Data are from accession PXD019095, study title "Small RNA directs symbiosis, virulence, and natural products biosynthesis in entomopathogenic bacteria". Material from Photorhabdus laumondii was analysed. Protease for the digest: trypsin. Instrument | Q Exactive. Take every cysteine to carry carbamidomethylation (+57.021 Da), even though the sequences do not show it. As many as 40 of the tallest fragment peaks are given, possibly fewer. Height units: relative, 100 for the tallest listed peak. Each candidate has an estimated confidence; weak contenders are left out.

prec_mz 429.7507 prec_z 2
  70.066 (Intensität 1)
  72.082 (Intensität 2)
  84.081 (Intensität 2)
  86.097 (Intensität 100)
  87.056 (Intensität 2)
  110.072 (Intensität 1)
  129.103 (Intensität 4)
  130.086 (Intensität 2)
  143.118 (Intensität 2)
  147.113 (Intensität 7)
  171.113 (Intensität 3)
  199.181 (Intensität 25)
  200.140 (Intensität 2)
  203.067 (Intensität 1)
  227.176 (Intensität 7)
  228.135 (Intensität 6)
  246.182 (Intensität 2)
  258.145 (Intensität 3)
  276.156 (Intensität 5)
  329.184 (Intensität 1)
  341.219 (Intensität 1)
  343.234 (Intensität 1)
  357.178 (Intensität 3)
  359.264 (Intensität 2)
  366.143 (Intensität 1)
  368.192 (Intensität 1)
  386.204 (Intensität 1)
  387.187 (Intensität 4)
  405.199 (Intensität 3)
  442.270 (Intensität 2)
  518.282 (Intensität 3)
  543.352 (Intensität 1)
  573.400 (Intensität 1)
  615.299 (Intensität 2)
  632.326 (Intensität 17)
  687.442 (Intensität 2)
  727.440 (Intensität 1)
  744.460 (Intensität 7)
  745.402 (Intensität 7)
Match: LLNLEEK [0.65]; ILNLEEK [0.35]
The I/L forms fit the peaks equally well.
Peak annotations, taking the likeliest candidate:
  70.066 (Intensität 1) "n/a"
  72.082 (Intensität 2) "n/a"
  84.081 (Intensität 2) "Imm-K-NH3"
  86.097 (Intensität 100) "Imm-L/I"
  87.056 (Intensität 2) "Imm-N"
  110.072 (Intensität 1) "n/a"
  129.103 (Intensität 4) "y1-H2O"
  130.086 (Intensität 2) "y1-NH3"
  143.118 (Intensität 2) "n/a"
  147.113 (Intensität 7) "y1"
  171.113 (Intensität 3) "n/a"
  199.181 (Intensität 25) "a2"
  200.140 (Intensität 2) "internal LN-CO"
  203.067 (Intensität 1) "n/a"
  227.176 (Intensität 7) "b2"
  228.135 (Intensität 6) "internal LN"
  246.182 (Intensität 2) "n/a"
  258.145 (Intensität 3) "y2-H2O"
  276.156 (Intensität 5) "y2"
  329.184 (Intensität 1) "n/a"
  341.219 (Intensität 1) "b3"
  343.234 (Intensität 1) "n/a"
  357.178 (Intensität 3) "internal NLE"
  359.264 (Intensität 2) "n/a"
  366.143 (Intensität 1) "n/a"
  368.192 (Intensität 1) "n/a"
  386.204 (Intensität 1) "n/a"
  387.187 (Intensität 4) "y3-H2O"
  405.199 (Intensität 3) "y3"
  442.270 (Intensität 2) "n/a"
  518.282 (Intensität 3) "y4"
  543.352 (Intensität 1) "n/a"
  573.400 (Intensität 1) "n/a"
  615.299 (Intensität 2) "y5-NH3"
  632.326 (Intensität 17) "y5"
  687.442 (Intensität 2) "n/a"
  727.440 (Intensität 1) "n/a"
  744.460 (Intensität 7) "n/a"
  745.402 (Intensität 7) "n/a"
Likely also present: LGNTILVK (2+, m/z 429.28): b2 171.113, y2 246.182, y3 359.264, b4 386.204, y5 573.400, y6 687.442, y7 744.460